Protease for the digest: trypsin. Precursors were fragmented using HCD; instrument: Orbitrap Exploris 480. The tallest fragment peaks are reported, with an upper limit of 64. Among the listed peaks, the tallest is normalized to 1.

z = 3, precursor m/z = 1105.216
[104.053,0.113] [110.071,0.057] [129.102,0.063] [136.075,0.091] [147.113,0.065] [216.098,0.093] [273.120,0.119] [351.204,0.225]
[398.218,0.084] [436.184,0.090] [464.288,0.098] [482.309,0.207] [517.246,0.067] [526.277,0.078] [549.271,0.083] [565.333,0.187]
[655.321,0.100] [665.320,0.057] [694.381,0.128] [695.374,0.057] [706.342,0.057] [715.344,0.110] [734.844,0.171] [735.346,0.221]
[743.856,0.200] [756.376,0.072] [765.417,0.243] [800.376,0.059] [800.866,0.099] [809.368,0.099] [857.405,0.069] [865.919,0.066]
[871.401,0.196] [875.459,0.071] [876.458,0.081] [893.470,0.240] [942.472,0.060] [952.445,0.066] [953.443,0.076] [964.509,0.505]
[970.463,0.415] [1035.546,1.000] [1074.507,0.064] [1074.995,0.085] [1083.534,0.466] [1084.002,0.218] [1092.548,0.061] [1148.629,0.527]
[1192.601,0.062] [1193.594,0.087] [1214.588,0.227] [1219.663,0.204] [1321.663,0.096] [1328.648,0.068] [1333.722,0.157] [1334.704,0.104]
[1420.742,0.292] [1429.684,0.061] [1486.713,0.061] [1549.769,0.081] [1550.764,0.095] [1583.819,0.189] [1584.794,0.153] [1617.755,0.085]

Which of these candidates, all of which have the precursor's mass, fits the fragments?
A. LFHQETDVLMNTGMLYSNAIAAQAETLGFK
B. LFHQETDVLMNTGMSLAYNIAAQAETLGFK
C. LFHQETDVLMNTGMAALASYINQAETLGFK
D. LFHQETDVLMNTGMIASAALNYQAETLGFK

Option A. Count of matched b and y ions: 30 for A, 25 for B, 22 for C and 24 for D.

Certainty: 99%
Explained peaks: 147.113 y1+ | 351.204 y3+ | 464.288 y4+ | 565.333 y5+ | 694.381 y6+ | 765.417 y7+ | 893.470 y8+ | 964.509 y9+ | 1035.546 y10+ | 1148.629 y11+ | 1219.663 y12+ | 1333.722 y13+ | 1420.742 y14+ | 1583.819 y15+ | 398.218 b3+ | 526.277 b4+ | 655.321 b5+ | 756.376 b6+ | 871.401 b7+ | 970.463 b8+ | 1083.534 b9+ | 1214.588 b10+ | 1328.648 b11+ | 1429.684 b12+ | 715.344 b12++ | 1486.713 b13+ | 743.856 b13++ | 1617.755 b14+ | 809.368 b14++ | 865.919 b15++ | 129.102 y1-H2O+ | 875.459 y8-H2O+ | 876.458 y8-NH3+ | 1321.663 y25-NH3++ | 952.445 b8-H2O+ | 953.443 b8-NH3+ | 706.342 b12-H2O++ | 734.844 b13-H2O++ | 735.346 b13-NH3++ | 800.376 b14-H2O++ | 800.866 b14-NH3++ | 857.405 b15-NH3++ | 1074.507 b19-H2O++ | 1074.995 b19-NH3++ | 942.472 a8+ | 216.098 int. NT | 273.120 int. NTG | 436.184 int. YSNA | 104.053 imm. M | 110.071 imm. H | 136.075 imm. Y